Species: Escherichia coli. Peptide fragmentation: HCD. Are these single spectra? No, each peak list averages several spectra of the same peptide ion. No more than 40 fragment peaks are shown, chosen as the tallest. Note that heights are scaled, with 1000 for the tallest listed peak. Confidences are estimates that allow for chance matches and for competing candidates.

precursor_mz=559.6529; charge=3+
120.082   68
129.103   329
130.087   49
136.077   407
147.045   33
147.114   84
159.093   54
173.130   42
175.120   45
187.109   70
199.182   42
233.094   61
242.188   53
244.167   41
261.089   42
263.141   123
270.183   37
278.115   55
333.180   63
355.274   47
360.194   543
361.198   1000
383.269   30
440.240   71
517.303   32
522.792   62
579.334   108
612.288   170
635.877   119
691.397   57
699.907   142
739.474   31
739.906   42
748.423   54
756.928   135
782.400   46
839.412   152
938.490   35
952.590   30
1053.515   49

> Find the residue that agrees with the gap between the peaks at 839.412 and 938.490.
With a residue mass of 99.068, valine (V) matches the gap of 99.078.

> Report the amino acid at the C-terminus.
Arginine, i.e. R.

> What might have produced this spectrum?
LKLLGVDVGGIGDAHGR [99%]

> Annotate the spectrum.
175.120  y1 +R
440.240  y4 +AHG
612.288  y6 +GD
782.400  y8 +GI
839.412  y9 +G
938.490  y10 +V
1053.515  y11 +D
242.188  b2 +LK
355.274  b3 +L
739.474  b7
952.590  b10 +VGG